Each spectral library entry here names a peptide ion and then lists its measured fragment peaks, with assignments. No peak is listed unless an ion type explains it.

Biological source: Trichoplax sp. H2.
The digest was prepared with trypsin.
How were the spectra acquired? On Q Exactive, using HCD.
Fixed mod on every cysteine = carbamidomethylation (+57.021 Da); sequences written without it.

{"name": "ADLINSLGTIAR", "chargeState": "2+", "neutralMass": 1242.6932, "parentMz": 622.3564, "mz": [86.097, 87.056, 143.118, 158.092, 159.077, 171.113, 173.129, 175.119, 183.114, 187.072, 187.144, 197.129, 199.182, 201.124, 215.139, 227.176, 246.155, 272.164, 300.156, 385.245, 413.241, 517.312, 630.395, 717.428, 814.440, 831.470, 944.561], "RelativeIntensity": [999, 32, 24, 14, 16, 19, 24, 116, 23, 81, 55, 16, 136, 26, 16, 20, 24, 28, 339, 26, 20, 179, 64, 133, 65, 503, 125], "annotation": ["Imm-L/I", "Imm-N", "int. LG-CO", "y1-NH3", "a2", "int. LG", "int. SL-CO", "y1", "int. SL-H2O", "b2", "int. TI-CO", "int. TI-H2O", "int. LI-CO", "int. SL", "int. TI", "int. LI", "y2", "a3", "b3", "a4", "b4", "y5", "y6", "y7", "y8-NH3", "y8", "y9"]}
Posterior probability: 99%

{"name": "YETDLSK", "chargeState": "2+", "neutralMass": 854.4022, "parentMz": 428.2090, "mz": [60.045, 74.061, 84.045, 84.081, 86.097, 88.040, 101.107, 102.055, 129.102, 130.086, 136.076, 147.113, 216.134, 234.145, 265.118, 293.113, 347.227, 563.303], "RelativeIntensity": [28, 32, 144, 247, 419, 56, 12, 62, 999, 46, 678, 83, 165, 75, 141, 40, 38, 80], "annotation": ["Imm-S", "Imm-T", "Imm-E-H2O", "Imm-K-NH3", "Imm-L/I", "Imm-D", "Imm-K", "Imm-E", "y1-H2O", "y1-NH3", "Imm-Y", "y1", "y2-H2O", "y2", "a2", "b2", "y3", "y5"]}
Posterior probability: 95%

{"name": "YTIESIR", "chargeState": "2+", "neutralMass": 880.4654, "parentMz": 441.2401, "mz": [74.061, 84.045, 86.097, 102.055, 136.076, 158.093, 173.129, 175.119, 183.113, 187.144, 197.129, 201.123, 215.139, 237.123, 247.106, 265.118, 375.234, 432.227, 504.280, 617.358, 718.414], "RelativeIntensity": [38, 87, 999, 21, 551, 19, 139, 140, 118, 36, 27, 25, 29, 156, 22, 38, 40, 28, 132, 107, 28], "annotation": ["Imm-T", "Imm-E-H2O", "Imm-L/I", "Imm-E", "Imm-Y", "y1-NH3", "int. SI-CO", "y1", "int. SI-H2O", "int. TI-CO", "int. TI-H2O", "int. SI", "int. TI", "a2", "b2-H2O", "b2", "y3", "p-H2O²⁺", "y4", "y5", "y6"]}
Posterior probability: 98%

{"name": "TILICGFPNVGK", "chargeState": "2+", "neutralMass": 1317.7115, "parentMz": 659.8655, "mz": [120.081, 129.103, 133.043, 147.113, 187.144, 197.129, 204.134, 215.139, 328.223, 514.299, 718.385, 878.415, 991.503, 1104.581], "RelativeIntensity": [303, 263, 185, 164, 999, 99, 80, 934, 382, 302, 109, 413, 186, 89], "annotation": ["Imm-F", "y1-H2O", "Imm-C(cam)", "y1", "a2", "b2-H2O", "y2", "b2", "b3", "y5", "y7", "y8", "y9", "y10"]}
Posterior probability: 99%